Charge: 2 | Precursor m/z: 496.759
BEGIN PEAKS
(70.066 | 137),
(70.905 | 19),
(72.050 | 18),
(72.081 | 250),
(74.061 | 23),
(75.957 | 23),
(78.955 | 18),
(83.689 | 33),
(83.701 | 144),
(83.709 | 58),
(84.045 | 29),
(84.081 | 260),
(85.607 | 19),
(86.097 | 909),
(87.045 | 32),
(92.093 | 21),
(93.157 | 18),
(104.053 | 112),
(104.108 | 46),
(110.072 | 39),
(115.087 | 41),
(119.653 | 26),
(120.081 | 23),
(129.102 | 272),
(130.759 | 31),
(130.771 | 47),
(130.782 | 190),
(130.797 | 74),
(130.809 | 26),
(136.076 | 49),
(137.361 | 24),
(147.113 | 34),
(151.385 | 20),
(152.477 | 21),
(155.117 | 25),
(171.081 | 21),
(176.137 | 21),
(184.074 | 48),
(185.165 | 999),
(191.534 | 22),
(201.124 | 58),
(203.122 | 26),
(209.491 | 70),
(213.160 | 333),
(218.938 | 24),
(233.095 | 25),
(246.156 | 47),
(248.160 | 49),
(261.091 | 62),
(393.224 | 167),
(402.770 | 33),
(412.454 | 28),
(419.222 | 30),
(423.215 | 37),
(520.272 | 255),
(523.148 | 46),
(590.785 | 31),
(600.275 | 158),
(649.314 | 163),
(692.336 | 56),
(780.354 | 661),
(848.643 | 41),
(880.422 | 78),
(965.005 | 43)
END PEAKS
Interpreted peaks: 147.113 is y1; 248.160 is y2; 419.222 is y4; 520.272 is y5; 649.314 is y6; 780.354 is y7; 213.160 is b2; 129.102 is y1-H2O; 185.165 is a2; 233.095 is internal-ME-CO; 261.091 is internal-ME; 72.081 is immonium V; 74.061 is immonium T; 84.045 is immonium E-H2O; 84.081 is immonium K-NH3; 86.097 is immonium L/I; 104.053 is immonium M
Leading candidate: IVMETGNTK - high, 99%
Bonds covered: 6 of 8
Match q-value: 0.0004
Protein match: Pleiotropic regulator 1 (PLRG1, O43660)
Residues the ladder does not order: I1-V2, G6-N7

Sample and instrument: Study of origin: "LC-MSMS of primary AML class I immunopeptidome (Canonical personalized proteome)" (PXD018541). Species: Homo sapiens. The sample: material: leukemic blasts; clinical group: acute myeloid leukemia; extract: MHC class I peptides. Measurement was carried out with no protease digestion. The mass spectrometer was Q Exactive HF.